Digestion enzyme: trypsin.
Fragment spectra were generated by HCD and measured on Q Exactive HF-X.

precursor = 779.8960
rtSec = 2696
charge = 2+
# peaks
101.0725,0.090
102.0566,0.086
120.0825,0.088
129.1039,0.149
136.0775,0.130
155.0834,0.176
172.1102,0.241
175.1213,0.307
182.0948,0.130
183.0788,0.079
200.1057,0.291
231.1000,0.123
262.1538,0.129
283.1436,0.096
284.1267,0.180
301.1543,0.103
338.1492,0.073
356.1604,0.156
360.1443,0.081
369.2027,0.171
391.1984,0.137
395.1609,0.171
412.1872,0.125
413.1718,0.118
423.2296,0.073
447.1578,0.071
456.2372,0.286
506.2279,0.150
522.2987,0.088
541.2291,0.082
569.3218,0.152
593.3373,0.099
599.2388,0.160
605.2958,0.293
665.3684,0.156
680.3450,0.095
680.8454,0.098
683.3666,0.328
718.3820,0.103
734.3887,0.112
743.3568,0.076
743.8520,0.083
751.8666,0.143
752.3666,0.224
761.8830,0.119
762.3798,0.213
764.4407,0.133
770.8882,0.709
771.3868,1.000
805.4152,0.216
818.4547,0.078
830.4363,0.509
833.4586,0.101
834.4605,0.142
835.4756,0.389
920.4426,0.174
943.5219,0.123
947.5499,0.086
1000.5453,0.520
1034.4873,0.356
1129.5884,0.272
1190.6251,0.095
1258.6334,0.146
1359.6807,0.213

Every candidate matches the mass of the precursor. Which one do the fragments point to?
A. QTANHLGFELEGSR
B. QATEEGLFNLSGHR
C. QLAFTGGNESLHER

B.

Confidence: 0.99
Fragment assignments: y1 (175.1213); y3 (369.2027); y4 (456.2372); y5 (569.3218); y6 (683.3666); y7 (830.4363); y8 (943.5219); y9 (1000.5453); y10 (1129.5884); y11 (1258.6334); y12 (1359.6807); y12++ (680.3450); b2 (200.1057); b3 (301.1543); b2-H2O (182.0948); b2-NH3 (183.0788); b3-H2O (283.1436); b3-NH3 (284.1267); b4-H2O (412.1872); b4-NH3 (413.1718); b5-H2O (541.2291); b6-NH3 (599.2388); a1 (101.0725); a2 (172.1102); prec-H2O++ (770.8882); prec-NH3++ (771.3868); internal TE (231.1000); internal TEE (360.1443); E immonium (102.0566); F immonium (120.0825); y12++ iso1 (680.8454)